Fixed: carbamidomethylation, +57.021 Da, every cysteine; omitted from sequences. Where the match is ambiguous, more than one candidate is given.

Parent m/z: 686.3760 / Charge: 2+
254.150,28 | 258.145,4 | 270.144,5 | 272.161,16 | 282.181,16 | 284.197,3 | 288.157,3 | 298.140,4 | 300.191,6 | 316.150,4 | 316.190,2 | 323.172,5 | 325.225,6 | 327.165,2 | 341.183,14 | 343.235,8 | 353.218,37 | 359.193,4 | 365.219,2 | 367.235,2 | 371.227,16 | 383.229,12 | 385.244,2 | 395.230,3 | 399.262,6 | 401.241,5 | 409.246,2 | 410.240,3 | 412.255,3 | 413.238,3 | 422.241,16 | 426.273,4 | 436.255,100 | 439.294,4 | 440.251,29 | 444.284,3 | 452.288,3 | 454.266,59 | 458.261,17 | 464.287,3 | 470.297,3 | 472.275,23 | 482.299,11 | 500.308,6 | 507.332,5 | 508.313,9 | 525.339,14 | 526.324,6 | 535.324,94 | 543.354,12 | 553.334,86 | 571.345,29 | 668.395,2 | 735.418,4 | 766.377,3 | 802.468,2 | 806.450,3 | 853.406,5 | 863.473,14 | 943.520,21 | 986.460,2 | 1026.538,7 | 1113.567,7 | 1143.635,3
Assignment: VESLPSIETQLR
Confidence: 0.90
Mods: none
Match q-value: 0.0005
Taxon: Myxococcus xanthus
Observed mass: 1370.737 Da
Residues whose order the peaks leave open: V1-E2, P5-R12
Annotation: 288.16 is a3; 298.14 is b3-H2O; 316.15 is b3; 943.52 is y8; 1143.64 is y10

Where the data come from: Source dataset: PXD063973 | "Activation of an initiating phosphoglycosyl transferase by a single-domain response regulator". Origin (species): Myxococcus xanthus DK 1622. Experimental condition: strain: DK1622 background; material: cells. The enzyme used for digestion was trypsin. How were the spectra acquired? On Orbitrap Exploris 480, using HCD.